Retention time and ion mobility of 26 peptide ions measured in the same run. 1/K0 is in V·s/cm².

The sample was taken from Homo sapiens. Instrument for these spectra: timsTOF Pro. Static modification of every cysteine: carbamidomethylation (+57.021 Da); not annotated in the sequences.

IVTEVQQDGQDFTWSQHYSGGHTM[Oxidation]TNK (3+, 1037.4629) RT 46.6 min; 1/K0 = 1.105
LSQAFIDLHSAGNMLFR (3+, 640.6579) RT 80.0 min; 1/K0 = 0.850
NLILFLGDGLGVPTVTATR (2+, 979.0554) RT 101.3 min; 1/K0 = 1.173
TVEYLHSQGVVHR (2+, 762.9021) RT 27.7 min; 1/K0 = 1.051
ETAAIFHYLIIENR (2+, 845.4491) RT 54.0 min; 1/K0 = 1.095
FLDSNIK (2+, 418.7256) RT 35.0 min; 1/K0 = 0.772
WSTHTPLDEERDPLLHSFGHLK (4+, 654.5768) RT 61.1 min; 1/K0 = 0.925
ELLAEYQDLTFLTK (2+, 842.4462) RT 87.2 min; 1/K0 = 1.115
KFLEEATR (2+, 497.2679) RT 22.6 min; 1/K0 = 0.848
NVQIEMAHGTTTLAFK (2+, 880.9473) RT 55.5 min; 1/K0 = 1.131
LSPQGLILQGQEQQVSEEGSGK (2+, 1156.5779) RT 60.0 min; 1/K0 = 1.213
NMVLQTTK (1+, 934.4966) RT 26.2 min; 1/K0 = 1.235
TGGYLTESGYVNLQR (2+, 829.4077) RT 54.5 min; 1/K0 = 1.067
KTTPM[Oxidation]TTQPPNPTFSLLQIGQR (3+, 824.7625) RT 67.8 min; 1/K0 = 0.958
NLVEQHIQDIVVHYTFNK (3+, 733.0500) RT 73.4 min; 1/K0 = 0.966
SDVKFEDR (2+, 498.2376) RT 17.7 min; 1/K0 = 0.847
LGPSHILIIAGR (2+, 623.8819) RT 53.0 min; 1/K0 = 0.929
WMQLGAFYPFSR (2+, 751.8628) RT 90.1 min; 1/K0 = 1.024
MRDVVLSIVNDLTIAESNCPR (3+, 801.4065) RT 91.9 min; 1/K0 = 1.037
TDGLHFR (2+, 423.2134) RT 23.9 min; 1/K0 = 0.789
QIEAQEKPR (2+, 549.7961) RT 5.8 min; 1/K0 = 0.892
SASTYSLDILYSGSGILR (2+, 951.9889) RT 86.8 min; 1/K0 = 1.154
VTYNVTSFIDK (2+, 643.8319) RT 61.3 min; 1/K0 = 0.955
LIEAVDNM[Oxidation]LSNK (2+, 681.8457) RT 44.1 min; 1/K0 = 0.950
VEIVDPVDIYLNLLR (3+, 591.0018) RT 108.9 min; 1/K0 = 0.877
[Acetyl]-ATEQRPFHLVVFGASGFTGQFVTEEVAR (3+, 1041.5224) RT 91.5 min; 1/K0 = 1.106